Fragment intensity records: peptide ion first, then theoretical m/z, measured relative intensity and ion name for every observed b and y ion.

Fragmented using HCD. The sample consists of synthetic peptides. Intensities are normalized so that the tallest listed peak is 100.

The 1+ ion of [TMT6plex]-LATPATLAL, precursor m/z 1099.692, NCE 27
203.139 2 y2+
343.254 28 b1+
414.291 27 b2+
515.339 100 b3+
585.361 26 y6+
683.429 22 b5+
686.408 6 y7+
757.445 3 y8+
784.477 35 b6+
968.598 56 b8+

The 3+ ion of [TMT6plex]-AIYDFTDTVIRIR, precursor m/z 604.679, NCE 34
175.119 26 y1+
222.656 2 y3++
279.198 3 y4++
288.203 6 y2+
301.207 10 b1+
328.732 4 y5++
379.256 100 y6++
414.291 15 b2+
436.769 6 y7++
444.304 2 y3+
487.293 4 y8++
557.388 7 y4+
560.827 74 y9++
577.355 10 b3+
618.341 3 y10++
656.457 3 y5+
692.382 60 b4+
699.872 4 y11++
756.414 5 y12++
762.917 12 b11++
819.459 7 b12++
839.450 10 b5+
872.531 2 y7+
940.498 2 b6+
973.579 1 y8+
1055.525 14 b7+

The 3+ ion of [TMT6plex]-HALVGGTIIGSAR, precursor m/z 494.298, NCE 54
175.119 26 y1+
184.118 12 b1++
219.637 5 b2++
246.156 3 y2+
276.179 3 b3++
333.188 3 y3+
367.229 100 b1+
390.210 23 y4+
438.266 85 b2+
503.294 16 y5+
551.350 24 b3+
616.378 2 y6+
650.419 3 b4+
707.440 2 b5+
764.462 1 b6+
831.468 2 y9+

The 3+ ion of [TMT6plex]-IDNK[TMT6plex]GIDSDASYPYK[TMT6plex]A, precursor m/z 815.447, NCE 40
343.254 17 b1+
354.218 4 y4++
447.313 43 y2+
458.281 53 b2+
465.295 9 b4++
479.266 1 y6++
493.805 20 b5++
550.347 9 b6++
572.324 8 b3+
607.861 63 b7++
610.376 22 y3+
651.377 5 b8++
707.429 100 y4+
708.890 71 b9++
744.409 16 b10++
787.925 18 b11++
869.457 5 b12++
870.492 13 y5+
929.582 3 b4+
937.009 2 y13++
957.524 8 y6+
986.604 4 b5+
994.030 3 y14++
1028.561 11 y7+
1051.544 1 y15++
1143.588 3 y8+
1214.714 5 b7+
1230.620 6 y9+
1345.647 2 y10+
1416.773 6 b9+
1487.811 1 b10+
1515.753 2 y12+
1574.843 2 b11+

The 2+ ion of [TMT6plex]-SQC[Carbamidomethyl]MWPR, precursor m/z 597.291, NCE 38
175.119 49 y1+
272.172 44 y2+
317.202 22 b1+
445.261 27 b2+
458.251 13 y3+
589.292 16 y4+
605.291 80 b3+
736.332 100 b4+
749.322 14 y5+
877.381 13 y6+
922.411 36 b5+

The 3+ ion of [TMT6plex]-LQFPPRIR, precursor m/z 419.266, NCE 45
175.119 51 y1+
271.182 14 y4++
288.203 14 y2+
319.708 10 y5++
343.254 100 b1+
393.243 3 y6++
471.313 85 b2+
541.357 9 y4+
618.381 8 b3+
638.410 13 y5+
785.478 4 y6+

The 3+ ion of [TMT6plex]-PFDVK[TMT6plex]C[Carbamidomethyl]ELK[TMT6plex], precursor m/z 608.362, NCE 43
327.223 2 b1+
376.276 67 y1+
474.291 13 b2+
489.360 39 y2+
523.326 6 b5++
568.349 4 y5++
589.318 100 b3+
617.883 22 y6++
618.402 38 y3+
667.863 7 b7++
675.397 5 y7++
688.387 14 b4+
724.405 2 b8++
748.931 4 y8++
778.433 22 y4+

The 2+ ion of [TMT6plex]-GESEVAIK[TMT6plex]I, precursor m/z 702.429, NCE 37
132.102 2 y1+
287.192 17 b1+
416.234 39 b2+
451.300 10 y6++
489.360 73 y2+
503.266 17 b3+
602.444 31 y3+
632.309 75 b4+
636.882 79 b8++
673.481 51 y4+
731.377 64 b5+
772.549 26 y5+
802.414 100 b6+
901.592 11 y6+
915.498 53 b7+
988.624 18 y7+